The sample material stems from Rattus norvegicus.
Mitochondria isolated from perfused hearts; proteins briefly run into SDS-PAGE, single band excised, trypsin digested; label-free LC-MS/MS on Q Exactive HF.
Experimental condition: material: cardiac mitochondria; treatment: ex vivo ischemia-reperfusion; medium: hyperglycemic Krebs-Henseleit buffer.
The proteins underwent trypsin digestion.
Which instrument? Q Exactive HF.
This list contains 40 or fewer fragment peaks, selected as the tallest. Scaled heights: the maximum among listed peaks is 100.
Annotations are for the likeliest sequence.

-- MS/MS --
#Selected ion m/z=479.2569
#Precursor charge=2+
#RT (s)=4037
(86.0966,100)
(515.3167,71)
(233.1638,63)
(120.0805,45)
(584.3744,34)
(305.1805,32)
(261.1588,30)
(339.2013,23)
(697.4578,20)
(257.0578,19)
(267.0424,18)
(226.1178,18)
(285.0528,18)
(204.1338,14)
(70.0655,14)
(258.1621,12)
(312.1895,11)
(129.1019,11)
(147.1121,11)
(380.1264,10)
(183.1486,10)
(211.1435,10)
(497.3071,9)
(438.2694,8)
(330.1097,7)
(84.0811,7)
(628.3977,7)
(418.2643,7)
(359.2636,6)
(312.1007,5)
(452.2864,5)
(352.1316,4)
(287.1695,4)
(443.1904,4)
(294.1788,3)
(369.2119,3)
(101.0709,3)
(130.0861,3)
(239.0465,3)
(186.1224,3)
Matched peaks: y1 = 147.11, y2 = 204.13, y3 = 305.18, y4 = 418.26, y5 = 515.32, y5++ = 258.16, y6 = 628.40, b2 = 330.11, b3 = 443.19, y1-H2O = 129.10, y1-NH3 = 130.09, y2-H2O = 186.12, y3-H2O = 287.17, y5-H2O = 497.31, b2-H2O = 312.10, internal LP-CO = 183.15, internal LP = 211.14, internal TLP-H2O = 294.18, internal TLP = 312.19, internal PLTG = 369.21, imm P = 70.07, imm K-NH3 = 84.08, imm L/I = 86.10
Putative peptide: C(nem)TLPLTGK (99%)
PTMs: N-ethylmaleimide on C1
Molecular formula: C42H72N10O13S
Calculated monoisotopic mass: 956.5001 Da
Matched intensity: 52%
Bond coverage: 6 of 7
Protein match: Succinyl-CoA:3-ketoacid coenzyme A transferase 1, mitochondrial (Oxct1, B2GV06)
Protein positions: 456-463
Taxon: Rattus norvegicus
Neutral mass: 956.499 Da
Residues whose order the peaks leave open: C1-T2